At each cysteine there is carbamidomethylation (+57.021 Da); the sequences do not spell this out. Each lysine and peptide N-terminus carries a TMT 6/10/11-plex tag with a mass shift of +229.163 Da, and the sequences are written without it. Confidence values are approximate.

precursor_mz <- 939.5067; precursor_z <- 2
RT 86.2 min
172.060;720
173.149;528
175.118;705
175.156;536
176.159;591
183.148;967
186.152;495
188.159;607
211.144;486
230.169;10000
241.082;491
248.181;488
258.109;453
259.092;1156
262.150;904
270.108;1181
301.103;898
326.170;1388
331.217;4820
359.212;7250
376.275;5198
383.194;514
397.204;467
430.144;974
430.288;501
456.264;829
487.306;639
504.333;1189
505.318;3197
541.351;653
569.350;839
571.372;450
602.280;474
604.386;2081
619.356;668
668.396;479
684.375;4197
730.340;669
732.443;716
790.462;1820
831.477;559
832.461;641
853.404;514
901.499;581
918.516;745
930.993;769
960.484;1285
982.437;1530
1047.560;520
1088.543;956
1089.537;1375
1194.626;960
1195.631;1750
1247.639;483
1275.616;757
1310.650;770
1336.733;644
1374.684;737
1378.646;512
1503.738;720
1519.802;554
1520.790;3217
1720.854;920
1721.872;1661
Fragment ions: 376.275 is y1 +K, 505.318 is y2 +E, 604.386 is y3 +V, 790.462 is y4 +W, 918.516 is y5 +Q, 1047.560 is y6 +E, 1194.626 is y7 +F, 1519.802 is y10 +PLD, 359.212 is b1 +E, 456.264 is b2 +P, 569.350 is b3 +L, 684.375 is b4 +D, 960.484 is b6 +FE, 1088.543 is b7 +Q, 487.306 is y2-H2O, 901.499 is y5-NH3, 331.217 is a1, 541.351 is a3, 930.993 is precursor-NH3^2, 183.148 is internal PL-CO, 211.144 is internal PL, 258.109 is internal EQ, 326.170 is internal PLD, 602.280 is internal PLDFE, 730.340 is internal PLDFEQ, 230.169 is cleaved tag
Putative peptide: EPLDFEQWVEK (confidence 99%)
Mods: only the fixed ones
Intensity explained: 62%
Cleavages seen: 10 of 10
Protein match: Intraflagellar transport protein 25 homolog (Ift25, Q9D6H2)
Species: Mus musculus

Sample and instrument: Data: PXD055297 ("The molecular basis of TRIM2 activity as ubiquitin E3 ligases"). Organisms in this study: Homo sapiens and Mus musculus. Protein digestion was performed with trypsin. Method used for fragmentation: HCD.